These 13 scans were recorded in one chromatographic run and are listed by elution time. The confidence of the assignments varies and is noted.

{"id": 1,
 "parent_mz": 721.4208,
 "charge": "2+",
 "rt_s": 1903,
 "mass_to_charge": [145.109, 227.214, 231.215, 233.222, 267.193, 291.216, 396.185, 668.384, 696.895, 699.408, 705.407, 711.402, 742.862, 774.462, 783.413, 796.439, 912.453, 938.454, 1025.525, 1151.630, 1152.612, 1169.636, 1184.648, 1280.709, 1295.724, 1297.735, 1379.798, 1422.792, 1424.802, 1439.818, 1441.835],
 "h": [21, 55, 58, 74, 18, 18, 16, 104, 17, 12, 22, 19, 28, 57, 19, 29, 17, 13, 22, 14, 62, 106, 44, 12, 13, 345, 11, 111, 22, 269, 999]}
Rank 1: [iTRAQ4plex]-LK[iTRAQ4plex]EDLQNK[iTRAQ4plex] and a sodium ion in place of a proton (+21.982 Da), position not fixed by the fragments
Chance of being right: 0.40
Other possibilities: none found
Fragment annotation: 145.109 intact tag; 291.216 y1; 783.413 y5; 796.439 b4; 912.453 y6; 1151.630 b7; 1184.648 y7; 1441.835 parent

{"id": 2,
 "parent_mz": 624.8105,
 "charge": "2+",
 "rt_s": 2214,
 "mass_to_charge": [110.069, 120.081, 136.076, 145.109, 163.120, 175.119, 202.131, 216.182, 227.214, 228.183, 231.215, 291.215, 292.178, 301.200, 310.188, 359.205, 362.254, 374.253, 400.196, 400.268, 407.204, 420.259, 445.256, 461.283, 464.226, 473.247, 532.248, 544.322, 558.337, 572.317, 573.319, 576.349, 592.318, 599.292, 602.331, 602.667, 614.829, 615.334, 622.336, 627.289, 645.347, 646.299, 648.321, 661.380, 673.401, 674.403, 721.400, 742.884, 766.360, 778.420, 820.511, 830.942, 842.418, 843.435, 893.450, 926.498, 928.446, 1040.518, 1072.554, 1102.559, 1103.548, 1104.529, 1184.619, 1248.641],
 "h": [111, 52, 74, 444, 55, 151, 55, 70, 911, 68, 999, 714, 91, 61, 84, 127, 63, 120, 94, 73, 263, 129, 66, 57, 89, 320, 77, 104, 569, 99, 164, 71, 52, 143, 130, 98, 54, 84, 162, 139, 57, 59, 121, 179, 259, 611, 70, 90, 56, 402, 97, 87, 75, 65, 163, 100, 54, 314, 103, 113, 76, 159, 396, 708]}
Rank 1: [iTRAQ4plex]-FN[Deamidated]GYPSM[Oxidation]K[iTRAQ4plex]
Chance of being right: 0.55
Other possibilities: none found
Fragment annotation: 120.081 imm F; 136.076 imm Y; 145.109 intact tag; 291.215 y1; 292.178 b1; 374.253 y2-64; 407.204 b2; 461.283 y3-64; 464.226 b3; 558.337 y4-64; 599.292 a4; 622.336 y4; 627.289 b4; 721.400 y5-64; 778.420 y6-64; 842.418 y6; 893.450 y7-64

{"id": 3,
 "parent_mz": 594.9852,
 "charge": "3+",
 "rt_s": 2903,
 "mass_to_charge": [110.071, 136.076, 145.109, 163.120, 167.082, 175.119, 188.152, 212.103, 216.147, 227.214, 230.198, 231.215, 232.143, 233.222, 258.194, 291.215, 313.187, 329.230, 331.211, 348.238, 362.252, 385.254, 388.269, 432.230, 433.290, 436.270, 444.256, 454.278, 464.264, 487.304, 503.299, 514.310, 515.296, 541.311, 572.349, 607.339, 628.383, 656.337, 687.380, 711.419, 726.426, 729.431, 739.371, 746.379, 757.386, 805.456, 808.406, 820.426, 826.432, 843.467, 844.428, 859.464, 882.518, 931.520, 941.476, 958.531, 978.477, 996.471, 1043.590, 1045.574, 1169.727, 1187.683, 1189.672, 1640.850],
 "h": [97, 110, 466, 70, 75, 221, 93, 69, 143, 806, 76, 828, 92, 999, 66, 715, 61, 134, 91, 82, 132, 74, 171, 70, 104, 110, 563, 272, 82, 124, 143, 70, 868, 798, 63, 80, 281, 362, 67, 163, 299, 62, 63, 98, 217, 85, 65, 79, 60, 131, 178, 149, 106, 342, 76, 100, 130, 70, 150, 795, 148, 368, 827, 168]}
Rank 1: [iTRAQ4plex]-ALN[Deamidated]AITNPSTNSYK[iTRAQ4plex]
Chance of being right: 0.99
Other possibilities: none found
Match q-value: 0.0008
Order not shown by the fragments: P8-N11
Fragment annotation: 136.076 imm Y; 145.109 intact tag; 188.152 a1; 216.147 b1; 291.215 y1; 329.230 b2; 436.270 y2-18; 444.256 b3; 454.278 y2; 487.304 a4; 515.296 b4; 541.311 y3; 628.383 b5; 711.419 b6-18; 729.431 b6; 739.371 y5-17; 843.467 b7

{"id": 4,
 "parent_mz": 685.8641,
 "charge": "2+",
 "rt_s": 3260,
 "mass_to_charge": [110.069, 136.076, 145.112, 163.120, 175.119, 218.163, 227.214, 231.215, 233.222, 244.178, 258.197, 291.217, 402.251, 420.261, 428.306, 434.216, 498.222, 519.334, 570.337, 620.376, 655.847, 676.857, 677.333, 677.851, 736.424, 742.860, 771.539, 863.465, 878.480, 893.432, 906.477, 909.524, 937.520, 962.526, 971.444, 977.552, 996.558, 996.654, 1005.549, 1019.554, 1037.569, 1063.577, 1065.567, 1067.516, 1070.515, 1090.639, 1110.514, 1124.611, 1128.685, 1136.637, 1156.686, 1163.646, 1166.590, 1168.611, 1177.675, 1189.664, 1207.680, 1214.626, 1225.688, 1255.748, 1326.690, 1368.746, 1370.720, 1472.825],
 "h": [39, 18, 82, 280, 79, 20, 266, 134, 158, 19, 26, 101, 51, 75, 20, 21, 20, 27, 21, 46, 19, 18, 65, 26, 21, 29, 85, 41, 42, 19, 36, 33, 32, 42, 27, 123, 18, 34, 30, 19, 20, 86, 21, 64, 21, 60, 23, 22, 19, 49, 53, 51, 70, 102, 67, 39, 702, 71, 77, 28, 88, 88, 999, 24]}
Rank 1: [iTRAQ4plex]-VLGGLTTEQMR + a sodium ion in place of a proton (+21.982 Da) (site open)
Chance of being right: 0.30
Other possibilities: none found
Fragment annotation: 175.119 y1; 244.178 b1; 434.216 y3; 676.857 parent-18^2+; 1037.569 a9; 1065.567 b9; 1110.514 y10-17; 1370.720 parent

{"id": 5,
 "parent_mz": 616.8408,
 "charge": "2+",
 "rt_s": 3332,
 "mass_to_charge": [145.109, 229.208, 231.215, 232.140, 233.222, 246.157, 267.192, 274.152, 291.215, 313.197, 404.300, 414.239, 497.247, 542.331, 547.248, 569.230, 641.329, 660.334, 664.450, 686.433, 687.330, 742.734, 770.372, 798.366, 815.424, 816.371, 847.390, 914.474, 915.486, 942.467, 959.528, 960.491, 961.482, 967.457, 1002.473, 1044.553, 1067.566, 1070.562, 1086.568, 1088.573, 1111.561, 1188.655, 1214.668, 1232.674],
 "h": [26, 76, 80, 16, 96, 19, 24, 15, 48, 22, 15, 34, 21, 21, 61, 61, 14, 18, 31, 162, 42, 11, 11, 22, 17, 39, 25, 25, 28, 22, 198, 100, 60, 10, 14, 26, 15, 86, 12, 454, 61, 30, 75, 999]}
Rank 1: [iTRAQ4plex]-EGTDLFLK[iTRAQ4plex], carrying a sodium ion in place of a proton (+21.982 Da) at an undetermined site
Chance of being right: 0.40
Other possibilities: none found
Fragment annotation: 145.109 intact tag; 246.157 a1; 274.152 b1; 291.215 y1; 404.300 y2; 569.230 b4; 664.450 y4; 914.474 a7; 942.467 b7; 959.528 y7; 1232.674 parent

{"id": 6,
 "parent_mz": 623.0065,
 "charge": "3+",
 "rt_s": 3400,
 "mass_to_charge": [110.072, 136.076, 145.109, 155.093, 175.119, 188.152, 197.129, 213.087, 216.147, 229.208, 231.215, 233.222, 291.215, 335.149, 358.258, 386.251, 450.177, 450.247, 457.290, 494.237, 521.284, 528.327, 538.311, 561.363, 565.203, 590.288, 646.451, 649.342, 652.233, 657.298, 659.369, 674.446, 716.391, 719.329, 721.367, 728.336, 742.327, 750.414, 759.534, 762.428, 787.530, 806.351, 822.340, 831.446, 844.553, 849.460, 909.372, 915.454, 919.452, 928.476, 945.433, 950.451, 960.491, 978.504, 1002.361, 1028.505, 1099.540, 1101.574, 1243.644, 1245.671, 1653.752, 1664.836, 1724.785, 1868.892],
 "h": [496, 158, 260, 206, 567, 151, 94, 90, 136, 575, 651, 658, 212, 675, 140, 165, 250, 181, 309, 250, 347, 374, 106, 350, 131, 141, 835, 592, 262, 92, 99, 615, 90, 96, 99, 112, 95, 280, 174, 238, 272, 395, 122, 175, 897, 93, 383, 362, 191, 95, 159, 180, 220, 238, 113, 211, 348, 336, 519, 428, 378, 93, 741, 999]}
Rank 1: [iTRAQ4plex]-K[iTRAQ4plex]SGLLGISGLSN[Deamidated]DC[Carbamidomethyl]R at M+1
Chance of being right: 0.90
Other possibilities: none found
Order not shown by the fragments: K1-G3, G9-L10
Fragment annotation: 145.109 intact tag; 175.119 y1; 335.149 y2; 450.177 y3; 561.363 b3; 565.203 y4; 646.451 a4; 652.233 y5; 674.446 b4; 759.534 a5; 787.530 b5; 822.340 y7; 844.553 b6; 909.372 y8

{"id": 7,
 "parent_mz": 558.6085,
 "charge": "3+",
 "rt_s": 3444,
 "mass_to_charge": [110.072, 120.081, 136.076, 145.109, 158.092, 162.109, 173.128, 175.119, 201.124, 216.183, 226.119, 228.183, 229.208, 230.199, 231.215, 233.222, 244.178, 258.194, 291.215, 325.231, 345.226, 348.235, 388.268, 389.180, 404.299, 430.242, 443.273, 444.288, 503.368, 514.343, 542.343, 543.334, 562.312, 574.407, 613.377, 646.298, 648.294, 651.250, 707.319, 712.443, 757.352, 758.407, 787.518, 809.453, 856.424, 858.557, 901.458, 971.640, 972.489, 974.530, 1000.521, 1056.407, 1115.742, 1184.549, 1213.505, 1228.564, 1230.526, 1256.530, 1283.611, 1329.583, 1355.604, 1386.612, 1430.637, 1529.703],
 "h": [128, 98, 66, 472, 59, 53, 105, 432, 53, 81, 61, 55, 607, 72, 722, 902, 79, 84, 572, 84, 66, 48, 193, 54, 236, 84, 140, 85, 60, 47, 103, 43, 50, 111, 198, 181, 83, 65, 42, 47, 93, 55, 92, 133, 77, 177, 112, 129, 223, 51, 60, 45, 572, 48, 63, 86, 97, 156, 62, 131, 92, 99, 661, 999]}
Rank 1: [iTRAQ4plex]-VTVSTSGMVPQMDR and a sodium ion in place of a proton (+21.982 Da), position not fixed by the fragments
Chance of being right: 0.40
Other possibilities: none found
Fragment annotation: 145.109 intact tag; 158.092 y1-17; 175.119 y1; 216.183 a1; 244.178 b1; 345.226 b2; 651.250 y5-17; 1213.505 y11-17; 1230.526 y11; 1329.583 y12; 1430.637 y13

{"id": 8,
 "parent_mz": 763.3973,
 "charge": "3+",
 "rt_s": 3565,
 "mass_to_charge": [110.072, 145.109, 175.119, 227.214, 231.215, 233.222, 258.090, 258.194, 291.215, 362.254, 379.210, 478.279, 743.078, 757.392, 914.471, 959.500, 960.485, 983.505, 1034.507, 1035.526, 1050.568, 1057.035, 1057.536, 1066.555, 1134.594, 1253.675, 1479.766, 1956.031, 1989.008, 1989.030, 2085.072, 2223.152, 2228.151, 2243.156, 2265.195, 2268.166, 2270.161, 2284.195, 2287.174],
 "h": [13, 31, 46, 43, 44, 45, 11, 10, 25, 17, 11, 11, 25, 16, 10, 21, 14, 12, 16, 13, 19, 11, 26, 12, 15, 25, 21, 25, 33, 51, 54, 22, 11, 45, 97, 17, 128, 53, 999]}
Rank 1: [iTRAQ4plex]-LPVM[Oxidation]SPEHSAQ[Deamidated]LQAFEAK[iTRAQ4plex]
Chance of being right: 0.25
Other possibilities: [iTRAQ4plex]-LPVM[Oxidation]SPEHSAQLQ[Deamidated]AFEAK[iTRAQ4plex], 0.20
Fragment annotation (best match): 110.072 imm H; 145.109 intact tag; 258.194 b1; 291.215 y1; 362.254 y2; 757.392 parent-18^3+; 914.471 b7

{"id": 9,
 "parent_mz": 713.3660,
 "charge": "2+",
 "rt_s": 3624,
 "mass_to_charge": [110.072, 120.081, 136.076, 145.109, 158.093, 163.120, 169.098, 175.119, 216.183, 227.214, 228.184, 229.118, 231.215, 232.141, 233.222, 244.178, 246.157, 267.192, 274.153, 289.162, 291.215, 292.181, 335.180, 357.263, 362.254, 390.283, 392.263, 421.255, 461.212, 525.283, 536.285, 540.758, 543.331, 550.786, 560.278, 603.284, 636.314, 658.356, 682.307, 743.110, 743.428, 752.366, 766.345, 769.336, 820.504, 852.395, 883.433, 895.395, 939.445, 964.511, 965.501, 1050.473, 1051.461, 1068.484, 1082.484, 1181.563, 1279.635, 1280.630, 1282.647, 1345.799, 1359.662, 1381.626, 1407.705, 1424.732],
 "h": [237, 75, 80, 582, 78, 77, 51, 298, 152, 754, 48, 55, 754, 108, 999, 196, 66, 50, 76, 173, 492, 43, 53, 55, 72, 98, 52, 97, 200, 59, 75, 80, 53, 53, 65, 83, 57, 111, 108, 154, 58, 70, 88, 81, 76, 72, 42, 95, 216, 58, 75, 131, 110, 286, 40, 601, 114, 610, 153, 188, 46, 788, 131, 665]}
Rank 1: [iTRAQ4plex]-SNDVITDDVFR at M+1
Chance of being right: 0.80
Other possibilities: none found
Fragment annotation: 120.081 imm F; 145.109 intact tag; 158.093 y1-17; 175.119 y1; 232.141 b1; 421.255 y3; 461.212 b3; 536.285 y4; 560.278 b4; 752.366 y6; 964.511 y8

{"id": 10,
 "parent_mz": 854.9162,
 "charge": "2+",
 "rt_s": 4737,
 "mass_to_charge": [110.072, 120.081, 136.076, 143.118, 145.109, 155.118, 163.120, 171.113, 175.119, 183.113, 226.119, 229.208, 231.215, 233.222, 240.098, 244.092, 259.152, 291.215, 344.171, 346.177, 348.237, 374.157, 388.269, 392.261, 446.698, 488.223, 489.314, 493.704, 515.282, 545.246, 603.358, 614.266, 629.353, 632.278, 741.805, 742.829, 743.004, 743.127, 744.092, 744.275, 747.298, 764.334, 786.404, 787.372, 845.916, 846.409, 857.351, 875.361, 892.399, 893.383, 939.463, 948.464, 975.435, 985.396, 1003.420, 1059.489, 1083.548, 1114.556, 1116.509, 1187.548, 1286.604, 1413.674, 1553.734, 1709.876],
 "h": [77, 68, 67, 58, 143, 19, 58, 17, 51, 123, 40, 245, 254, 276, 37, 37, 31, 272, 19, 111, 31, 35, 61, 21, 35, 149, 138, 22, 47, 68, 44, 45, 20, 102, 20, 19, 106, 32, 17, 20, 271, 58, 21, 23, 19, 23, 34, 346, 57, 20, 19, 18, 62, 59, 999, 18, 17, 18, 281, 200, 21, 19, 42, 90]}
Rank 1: [iTRAQ4plex]-NNDGSDQQIAVSGIF
Chance of being right: 0.99
Other possibilities: none found
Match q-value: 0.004
Order not shown by the fragments: N2-D3, S12-F15
Fragment annotation: 120.081 imm F; 143.118 int AV-28; 145.109 intact tag; 171.113 int AV; 244.092 int DQ; 259.152 b1; 488.223 b3; 545.246 b4; 614.266 b5-18; 632.278 b5; 747.298 b6; 845.916 parent-18^2+; 846.409 parent-17^2+; 857.351 b7-18; 875.361 b7; 985.396 b8-18; 1003.420 b8; 1116.509 b9; 1187.548 b10; 1286.604 b11

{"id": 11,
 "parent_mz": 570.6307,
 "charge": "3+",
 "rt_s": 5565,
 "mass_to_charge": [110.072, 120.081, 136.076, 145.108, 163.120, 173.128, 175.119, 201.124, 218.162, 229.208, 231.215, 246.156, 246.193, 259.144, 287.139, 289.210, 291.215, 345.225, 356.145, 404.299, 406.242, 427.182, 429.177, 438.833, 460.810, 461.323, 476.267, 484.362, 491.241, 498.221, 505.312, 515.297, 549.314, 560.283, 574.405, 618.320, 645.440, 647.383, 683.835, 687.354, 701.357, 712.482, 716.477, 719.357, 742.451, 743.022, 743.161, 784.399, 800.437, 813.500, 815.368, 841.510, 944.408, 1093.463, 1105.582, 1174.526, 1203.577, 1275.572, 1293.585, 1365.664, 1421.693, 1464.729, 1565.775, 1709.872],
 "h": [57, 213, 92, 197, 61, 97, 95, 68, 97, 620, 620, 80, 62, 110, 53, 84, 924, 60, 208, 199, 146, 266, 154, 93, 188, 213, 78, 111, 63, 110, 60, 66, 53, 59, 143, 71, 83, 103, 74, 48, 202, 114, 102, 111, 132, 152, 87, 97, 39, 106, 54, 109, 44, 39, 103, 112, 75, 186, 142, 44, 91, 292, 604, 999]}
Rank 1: no reliable match

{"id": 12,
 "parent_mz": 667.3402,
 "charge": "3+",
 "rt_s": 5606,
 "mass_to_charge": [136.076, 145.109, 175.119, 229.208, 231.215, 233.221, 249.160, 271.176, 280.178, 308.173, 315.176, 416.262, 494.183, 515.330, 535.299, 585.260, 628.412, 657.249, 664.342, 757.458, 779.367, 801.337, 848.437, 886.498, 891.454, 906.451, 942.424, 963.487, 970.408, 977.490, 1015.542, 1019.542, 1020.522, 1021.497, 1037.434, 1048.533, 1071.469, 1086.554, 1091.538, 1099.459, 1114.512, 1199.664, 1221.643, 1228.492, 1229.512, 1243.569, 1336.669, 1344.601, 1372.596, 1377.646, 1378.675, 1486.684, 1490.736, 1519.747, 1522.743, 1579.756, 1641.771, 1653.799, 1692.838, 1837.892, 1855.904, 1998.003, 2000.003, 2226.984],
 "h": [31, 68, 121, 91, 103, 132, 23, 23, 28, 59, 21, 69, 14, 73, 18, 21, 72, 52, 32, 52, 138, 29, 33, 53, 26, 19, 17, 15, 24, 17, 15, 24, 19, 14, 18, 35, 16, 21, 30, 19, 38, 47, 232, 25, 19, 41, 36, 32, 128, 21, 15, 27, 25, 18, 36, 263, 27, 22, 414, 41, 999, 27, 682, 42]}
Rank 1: [iTRAQ4plex]-YLGGEDLAEEEIVGALR, carrying a sodium ion in place of a proton (+21.982 Da) at an undetermined site
Chance of being right: 0.90
Other possibilities: none found
Fragment annotation: 136.076 imm Y; 145.109 intact tag; 175.119 y1; 271.176 y2-17; 280.178 a1; 308.173 b1; 416.262 y4; 515.330 y5; 535.299 b4; 628.412 y6; 664.342 b5; 757.458 y7; 886.498 y8; 1015.542 y9; 1114.512 b9; 1199.664 y11; 1336.669 y12; 1344.601 a11; 1372.596 b11; 1522.743 y14; 1579.756 y15; 1641.771 b14; 1692.838 y16; 2000.003 parent

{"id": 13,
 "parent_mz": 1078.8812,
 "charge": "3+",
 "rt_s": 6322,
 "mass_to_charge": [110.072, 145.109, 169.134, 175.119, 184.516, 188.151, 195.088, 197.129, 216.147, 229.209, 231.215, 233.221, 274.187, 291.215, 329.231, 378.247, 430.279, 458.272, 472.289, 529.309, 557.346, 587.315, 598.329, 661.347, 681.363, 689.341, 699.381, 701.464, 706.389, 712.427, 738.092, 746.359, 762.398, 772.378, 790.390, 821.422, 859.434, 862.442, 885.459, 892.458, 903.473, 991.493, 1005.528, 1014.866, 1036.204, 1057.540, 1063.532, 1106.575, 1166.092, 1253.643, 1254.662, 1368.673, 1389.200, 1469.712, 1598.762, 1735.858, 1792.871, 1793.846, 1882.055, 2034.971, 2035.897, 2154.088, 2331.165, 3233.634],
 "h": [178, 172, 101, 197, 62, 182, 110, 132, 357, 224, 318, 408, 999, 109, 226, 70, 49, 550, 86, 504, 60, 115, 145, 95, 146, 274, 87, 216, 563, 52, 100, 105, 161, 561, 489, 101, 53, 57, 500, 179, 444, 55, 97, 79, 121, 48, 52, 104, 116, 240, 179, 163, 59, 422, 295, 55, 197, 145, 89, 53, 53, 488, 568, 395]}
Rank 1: [iTRAQ4plex]-AIEAC[Carbamidomethyl]TIPVVSGVGHETDFTLADFVADVR at M+1
Chance of being right: 0.99
Other possibilities: none found
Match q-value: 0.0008
Order not shown by the fragments: P8-V13, F24-D27
Fragment annotation: 110.072 imm H; 145.109 intact tag; 169.134 int PV-28; 175.119 y1; 188.151 a1; 195.088 int GH; 197.129 int PV; 216.147 b1; 274.187 y2; 329.231 b2; 430.279 a3; 458.272 b3; 529.309 b4; 661.347 a5; 689.341 b5; 706.389 y6; 762.398 a6; 772.378 b6-18; 790.390 b6; 821.422 y7; 885.459 b7-18; 892.458 y8; 903.473 b7; 1005.528 y9; 1106.575 y10; 1166.092 y22^2+; 1253.643 y11; 1368.673 y12; 1469.712 y13; 1598.762 y14; 1735.858 y15; 1792.871 y16; 2331.165 y22; 3233.634 parent

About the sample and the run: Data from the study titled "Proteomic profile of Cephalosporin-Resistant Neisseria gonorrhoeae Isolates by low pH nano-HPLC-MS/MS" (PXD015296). Species of origin: Neisseria gonorrhoeae. The study compares the whole-cell proteomes of three extended-spectrum cephalosporin-resistant Neisseria gonorrhoeae clinical isolates with the susceptible reference strain ATCC 49226 to explore resistance mechanisms. All four strains were labelled with iTRAQ 4plex, mixed, and fractionated by high-pH reversed-phase chromatography before low-pH nano-LC-MS/MS. Sample conditions: material: cells; medium: GC agar; time: 20 h growth; extract: whole-cell lysate, tryptic peptides; itraq channels: reference strain ATCC 49226 (114) and three cephalosporin-resistant clinical isolates (115, 116, 117). Cleavage enzyme: trypsin. Analysis was carried out on Q Exactive.